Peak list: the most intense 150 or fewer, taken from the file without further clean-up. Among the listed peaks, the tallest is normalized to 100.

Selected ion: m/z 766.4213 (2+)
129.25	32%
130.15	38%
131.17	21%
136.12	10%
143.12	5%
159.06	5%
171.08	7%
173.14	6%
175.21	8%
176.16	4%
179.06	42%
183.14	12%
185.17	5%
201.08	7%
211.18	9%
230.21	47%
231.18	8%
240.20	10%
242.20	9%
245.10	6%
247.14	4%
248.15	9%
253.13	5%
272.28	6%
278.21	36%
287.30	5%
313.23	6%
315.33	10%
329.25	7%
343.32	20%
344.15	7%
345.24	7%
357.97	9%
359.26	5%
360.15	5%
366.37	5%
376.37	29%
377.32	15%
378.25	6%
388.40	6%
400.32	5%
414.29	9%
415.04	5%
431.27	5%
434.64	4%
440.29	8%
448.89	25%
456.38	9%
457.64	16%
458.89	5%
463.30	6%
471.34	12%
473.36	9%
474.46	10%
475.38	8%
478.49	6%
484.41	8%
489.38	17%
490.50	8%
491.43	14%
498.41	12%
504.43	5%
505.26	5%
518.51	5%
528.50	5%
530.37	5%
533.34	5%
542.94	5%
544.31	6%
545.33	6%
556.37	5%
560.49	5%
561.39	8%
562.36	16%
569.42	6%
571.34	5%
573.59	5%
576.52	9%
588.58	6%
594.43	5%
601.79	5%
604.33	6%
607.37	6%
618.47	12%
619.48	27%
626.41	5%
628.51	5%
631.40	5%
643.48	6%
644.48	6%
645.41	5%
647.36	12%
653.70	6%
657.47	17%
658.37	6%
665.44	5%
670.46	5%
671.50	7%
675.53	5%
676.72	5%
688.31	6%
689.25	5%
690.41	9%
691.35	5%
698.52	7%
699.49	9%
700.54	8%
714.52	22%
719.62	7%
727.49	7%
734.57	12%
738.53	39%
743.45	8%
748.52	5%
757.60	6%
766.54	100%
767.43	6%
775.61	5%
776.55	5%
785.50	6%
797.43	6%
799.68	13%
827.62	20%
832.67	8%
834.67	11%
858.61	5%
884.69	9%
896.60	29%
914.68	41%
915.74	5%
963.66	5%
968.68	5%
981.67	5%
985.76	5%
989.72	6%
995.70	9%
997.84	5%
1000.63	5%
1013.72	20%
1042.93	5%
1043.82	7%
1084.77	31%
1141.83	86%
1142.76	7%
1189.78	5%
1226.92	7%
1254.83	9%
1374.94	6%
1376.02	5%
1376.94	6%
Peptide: [TMT6plex]-LQGEGLSVAGIVC[Carbamidomethyl], 99%
Modifications: a TMT 6/10/11-plex tag on the N-terminus and carbamidomethylation on C13 | Elemental formula: C63[13C]4H115N16[15N]O21S | Calculated monoisotopic mass: 1530.8279 Da | Precursor error: +0.1 ppm | Bond coverage: 12 of 12 | Taxon: Homo sapiens
Ion assignments:
179.06: y1
278.21: y2
618.47: y6
1189.78: y12
343.32: b1
471.34: b2
528.50: b3
657.47: b4
714.52: b5
827.62: b6
914.68: b7
1013.72: b8
1084.77: b9
1141.83: b10
1254.83: b11
896.60: b7-H2O
995.70: b8-H2O
315.33: a1
658.37: b4 isotope
915.74: b7 isotope
1142.76: b10 isotope

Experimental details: organism=Homo sapiens. The proteins underwent trypsin digestion. Which instrument and fragmentation? Orbitrap Fusion and HCD. Low-resolution MS/MS; allow 0.5 m/z on fragment masses.